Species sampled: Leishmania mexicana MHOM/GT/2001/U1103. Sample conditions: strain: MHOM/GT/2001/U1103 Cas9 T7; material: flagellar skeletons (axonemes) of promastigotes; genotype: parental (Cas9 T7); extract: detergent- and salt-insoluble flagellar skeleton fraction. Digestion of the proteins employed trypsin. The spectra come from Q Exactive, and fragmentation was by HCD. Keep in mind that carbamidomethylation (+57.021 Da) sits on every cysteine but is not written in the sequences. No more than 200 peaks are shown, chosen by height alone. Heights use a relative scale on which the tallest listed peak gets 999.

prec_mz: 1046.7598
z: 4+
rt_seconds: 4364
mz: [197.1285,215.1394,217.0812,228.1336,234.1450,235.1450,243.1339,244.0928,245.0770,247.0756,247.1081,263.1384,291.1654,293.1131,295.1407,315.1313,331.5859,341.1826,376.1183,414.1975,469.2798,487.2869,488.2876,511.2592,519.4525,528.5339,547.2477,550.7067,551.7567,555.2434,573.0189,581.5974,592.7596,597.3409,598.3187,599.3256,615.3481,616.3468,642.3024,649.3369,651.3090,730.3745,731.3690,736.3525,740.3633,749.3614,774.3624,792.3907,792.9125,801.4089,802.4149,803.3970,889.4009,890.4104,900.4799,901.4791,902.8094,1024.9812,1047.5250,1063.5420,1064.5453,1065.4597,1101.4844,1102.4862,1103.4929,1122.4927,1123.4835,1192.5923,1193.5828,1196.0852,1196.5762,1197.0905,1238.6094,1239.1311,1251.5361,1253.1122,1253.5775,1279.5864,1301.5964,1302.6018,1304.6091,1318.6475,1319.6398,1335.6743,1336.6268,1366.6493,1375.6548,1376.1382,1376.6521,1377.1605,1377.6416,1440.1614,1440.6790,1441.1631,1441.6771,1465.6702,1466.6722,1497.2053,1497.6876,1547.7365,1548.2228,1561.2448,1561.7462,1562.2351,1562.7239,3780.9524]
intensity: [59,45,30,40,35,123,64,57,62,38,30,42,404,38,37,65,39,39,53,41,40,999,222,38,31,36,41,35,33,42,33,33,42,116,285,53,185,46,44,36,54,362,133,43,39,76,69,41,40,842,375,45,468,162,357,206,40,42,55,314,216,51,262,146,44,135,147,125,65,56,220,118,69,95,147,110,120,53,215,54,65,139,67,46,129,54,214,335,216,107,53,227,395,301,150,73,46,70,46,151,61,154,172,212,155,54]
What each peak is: y2 +SK 234.1450; y3 +G 291.1654; y5 +PV 487.2869; y6 +Q 615.3481; y7 +D 730.3745; y8 +A 801.4089; y9 +V 900.4799; y10 +Y 1063.5420; y11 +E 1192.5923; b3 +GGL 228.1336; b8 774.3624; b9 +D 889.4009; b11 +PD 1101.4844; b13 +TV 1301.5964; b13^2 651.3090; b22^2 1196.0852; b25^2 +IMD 1375.6548; b26^2 +E 1440.1614; b28^2 +LE 1561.2448; y5-18 469.2798; y5-18^2 235.1450; y6-18 597.3409; y6-17 598.3187; b12-18^2 592.7596; b13-18^2 642.3024; b15-18^2 749.3614; b25-18^2 1366.6493; internal PV 197.1285; internal LT 215.1394; internal DT 217.0812; internal EI 243.1339; internal DQ 244.0928; internal DE 245.0770; internal MD 247.0756; internal YV 263.1384; internal EY 293.1131; internal GEQ 315.1313; internal PVGS 341.1826; internal MDE 376.1183; internal VADQ 414.1975; y5 13C 488.2876; y6-17 13C 599.3256; y6 13C 616.3468; y8 13C 802.4149; b9 13C 890.4104; y9 13C 901.4791; y10 13C 1064.5453; b11 13C 1102.4862; b11 13C2 1103.4929; b13 13C 1302.6018; b28^2 13C 1561.7462; b28^2 13C2 1562.2351; b28^2 13C3 1562.7239
Candidates:
  GGLDSTSRDPDTVLTLGEQYREIMDELEYVADQPVGSK | fairly confident, 90%
PTMs: none; Molecular formula: C178H283N47O67S; Intensity explained: 65%; Backbone bonds with an ion: 17 of 37; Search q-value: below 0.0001; Organism: Leishmania mexicana; Neutral mass: 4183.010 Da